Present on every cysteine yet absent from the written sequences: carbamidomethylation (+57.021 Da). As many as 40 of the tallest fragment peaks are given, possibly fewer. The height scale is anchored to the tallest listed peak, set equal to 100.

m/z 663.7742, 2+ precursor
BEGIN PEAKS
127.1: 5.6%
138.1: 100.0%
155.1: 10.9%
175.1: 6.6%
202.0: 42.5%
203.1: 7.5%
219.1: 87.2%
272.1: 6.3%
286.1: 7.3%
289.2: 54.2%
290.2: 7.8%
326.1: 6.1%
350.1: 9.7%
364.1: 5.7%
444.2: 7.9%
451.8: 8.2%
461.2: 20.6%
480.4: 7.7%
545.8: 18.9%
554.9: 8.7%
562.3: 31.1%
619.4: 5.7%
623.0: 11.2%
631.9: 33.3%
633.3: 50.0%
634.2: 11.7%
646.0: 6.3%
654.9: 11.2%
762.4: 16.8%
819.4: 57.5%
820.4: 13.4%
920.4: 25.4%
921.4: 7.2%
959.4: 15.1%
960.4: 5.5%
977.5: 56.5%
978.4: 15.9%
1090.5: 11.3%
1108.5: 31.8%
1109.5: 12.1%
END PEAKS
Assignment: AM[Oxidation]MGTGEATGDNR
Match confidence: very high, 99%
Chemical formula: C49H83N17O22S2
Calculated mass: 1325.5340 Da
Precursor mass error: -0.1 ppm
Share of listed intensity explained: 70%
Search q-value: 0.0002
Interpreted peaks: {"b2": 219.1, "y8": 819.4, "y10": 977.5, "y2": 289.2, "y6": 633.3, "y11": 1108.5, "y5": 562.3, "y9": 920.4, "y4": 461.2, "y11-H2O(2+)": 545.8, "y7": 762.4, "y10 iso1": 978.4, "y10-H2O": 959.4, "y8 iso1": 820.4, "y11 iso1": 1109.5, "y6 iso1": 634.2, "y11-H2O": 1090.5, "p-H2O(2+)": 654.9, "b3": 350.1, "y11(2+)": 554.9, "y9-H2O(2+)": 451.8, "y4-NH3": 444.2, "y9 iso1": 921.4, "y1": 175.1, "y2-NH3": 272.1, "y12-H2O(2+)": 619.4}

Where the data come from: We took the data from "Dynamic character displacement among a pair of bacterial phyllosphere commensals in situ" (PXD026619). Species listed for the study: Rhizobium sp. Leaf68 and Sphingomonas sp. Leaf257. The proteins had been digested by trypsin. Setup: Orbitrap Fusion, HCD. Low-resolution MS/MS; allow 0.5 m/z on fragment masses.